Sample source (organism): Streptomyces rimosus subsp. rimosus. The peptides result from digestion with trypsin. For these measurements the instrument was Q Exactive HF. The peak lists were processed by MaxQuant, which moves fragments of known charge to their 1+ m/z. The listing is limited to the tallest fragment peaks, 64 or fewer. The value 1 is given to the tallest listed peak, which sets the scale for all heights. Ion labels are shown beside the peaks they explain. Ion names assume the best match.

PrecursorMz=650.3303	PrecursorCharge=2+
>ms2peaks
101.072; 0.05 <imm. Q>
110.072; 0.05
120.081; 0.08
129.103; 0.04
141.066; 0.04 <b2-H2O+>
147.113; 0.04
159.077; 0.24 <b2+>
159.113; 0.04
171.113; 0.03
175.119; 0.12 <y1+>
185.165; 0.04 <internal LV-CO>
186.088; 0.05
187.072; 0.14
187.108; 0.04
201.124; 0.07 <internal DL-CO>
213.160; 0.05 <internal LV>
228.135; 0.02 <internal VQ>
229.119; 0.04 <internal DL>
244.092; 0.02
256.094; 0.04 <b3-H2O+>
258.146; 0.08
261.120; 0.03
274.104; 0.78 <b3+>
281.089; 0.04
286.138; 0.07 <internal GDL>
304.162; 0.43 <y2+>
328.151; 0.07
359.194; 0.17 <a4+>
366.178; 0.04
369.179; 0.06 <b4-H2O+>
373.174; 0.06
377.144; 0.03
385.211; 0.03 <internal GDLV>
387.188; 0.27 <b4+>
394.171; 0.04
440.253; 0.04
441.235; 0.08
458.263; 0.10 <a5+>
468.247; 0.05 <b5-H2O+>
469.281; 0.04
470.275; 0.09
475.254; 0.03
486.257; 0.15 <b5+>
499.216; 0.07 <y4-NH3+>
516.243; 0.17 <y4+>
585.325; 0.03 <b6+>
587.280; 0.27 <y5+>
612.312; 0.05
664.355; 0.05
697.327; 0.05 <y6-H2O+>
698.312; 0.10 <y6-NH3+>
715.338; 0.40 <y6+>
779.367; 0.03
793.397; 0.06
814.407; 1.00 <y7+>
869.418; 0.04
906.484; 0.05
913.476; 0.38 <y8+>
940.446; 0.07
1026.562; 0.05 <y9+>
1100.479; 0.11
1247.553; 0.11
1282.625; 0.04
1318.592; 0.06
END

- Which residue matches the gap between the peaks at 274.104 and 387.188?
  A gap of 113.084 fits leucine or isoleucine (L/I), residue mass 113.084.

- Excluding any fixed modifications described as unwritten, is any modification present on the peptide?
  No.

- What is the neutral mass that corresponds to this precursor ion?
  Multiplying (m/z − 1.00728) by 2 gives a neutral mass of 1298.646 Da.

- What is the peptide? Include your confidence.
    TGDLVVQAPDER	near certain, 99%

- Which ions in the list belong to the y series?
  y1, y2, y4, y5, y6, y7, y8 and y9.

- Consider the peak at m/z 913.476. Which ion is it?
  That peak, m/z 913.476, is y8+: the last 8 residues (VVQAPDER), charge 1+.

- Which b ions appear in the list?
  b2, b3, b4, b5 and b6.